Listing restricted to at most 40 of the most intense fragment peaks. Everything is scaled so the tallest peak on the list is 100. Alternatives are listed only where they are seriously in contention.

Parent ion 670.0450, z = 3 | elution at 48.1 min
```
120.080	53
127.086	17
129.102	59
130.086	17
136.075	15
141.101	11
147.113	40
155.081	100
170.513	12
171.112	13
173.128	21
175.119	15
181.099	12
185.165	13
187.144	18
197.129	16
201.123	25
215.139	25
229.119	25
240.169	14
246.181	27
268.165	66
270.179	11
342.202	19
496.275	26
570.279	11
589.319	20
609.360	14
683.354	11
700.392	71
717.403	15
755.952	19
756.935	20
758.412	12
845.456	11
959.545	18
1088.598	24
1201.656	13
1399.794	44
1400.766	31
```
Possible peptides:
* PGIVELPTLEELKVDEVK	confident
Modifications: none; Monoisotopic mass: 2007.1140 Da; Precursor mass error: -0.4 ppm; Intensity explained: 77%; Backbone bonds with an ion: 11 of 17; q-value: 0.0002; Protein: NADH dehydrogenase [ubiquinone] 1 alpha subcomplex subunit 8 (NDUFA8, P51970); Precursor neutral mass: 2007.113 Da
Interpreted peaks: b_2 = 155.081; y_12 2+ = 700.392; b_3 = 268.165; y_1-H2O = 129.102; y_12 = 1399.794; y_1 = 147.113; y_2 = 246.181; b_5 = 496.275; int TL = 215.139; int VE-CO = 201.123; int VE = 229.119; y_9 = 1088.598; y_5 = 589.319; y_13 2+ = 756.935; int IVE = 342.202; int TL-CO = 187.144; y_8 = 959.545; y_1-NH3 = 130.086; a_2 = 127.086; int TL-H2O = 197.129; y_6 = 717.403; a_3 = 240.169; b_6 = 609.360; y_10 = 1201.656; int GI = 171.112; int PTLEE = 570.279; int GIV = 270.179

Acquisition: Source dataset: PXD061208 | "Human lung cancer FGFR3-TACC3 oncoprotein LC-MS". Source species: Homo sapiens. The study looks for interaction partners that may mediate oncogenesis driven by the FGFR3-TACC3 fusion in lung cancer. FLAG immunoprecipitates from A549 cells expressing FGFR3 or one of two FGFR3-TACC3 fusion variants (FTS, FTL) were analysed by label-free quantitative proteomics. Recorded for this sample: strain: A549; material: cell lysate immunoprecipitate; genotype: FGFR3 overexpression; extract: anti-FLAG immunoprecipitation. The proteins underwent trypsin digestion. Fragmentation: HCD; instrument: Orbitrap Exploris 480.